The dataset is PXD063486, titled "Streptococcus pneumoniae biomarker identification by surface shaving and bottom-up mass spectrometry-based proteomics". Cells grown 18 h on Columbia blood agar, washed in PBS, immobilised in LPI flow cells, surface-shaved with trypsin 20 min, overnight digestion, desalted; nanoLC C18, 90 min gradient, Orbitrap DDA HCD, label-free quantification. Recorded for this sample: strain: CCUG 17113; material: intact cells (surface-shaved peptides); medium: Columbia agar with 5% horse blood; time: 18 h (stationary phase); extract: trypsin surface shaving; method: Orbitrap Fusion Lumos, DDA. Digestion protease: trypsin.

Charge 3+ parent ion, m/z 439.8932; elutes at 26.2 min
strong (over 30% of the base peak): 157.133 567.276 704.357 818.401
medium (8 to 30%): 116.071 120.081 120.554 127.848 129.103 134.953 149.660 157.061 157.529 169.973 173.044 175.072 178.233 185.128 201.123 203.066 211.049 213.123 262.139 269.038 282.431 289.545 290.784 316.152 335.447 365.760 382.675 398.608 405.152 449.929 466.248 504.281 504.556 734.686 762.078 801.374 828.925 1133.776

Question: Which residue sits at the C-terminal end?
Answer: That is lysine (K).

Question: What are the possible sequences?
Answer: ALSDINAENKDK (99%)

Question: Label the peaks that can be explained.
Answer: y1-18 129.103 | a2 157.133 | internal SD-28 175.072 | b2 185.128 | internal LS 201.123 | internal SD 203.066 | y2 262.139 | internal LSD 316.152 | y8^2 466.248 | y4 504.281 | y10^2 567.276 | y6 704.357 | y7-17 801.374 | y7 818.401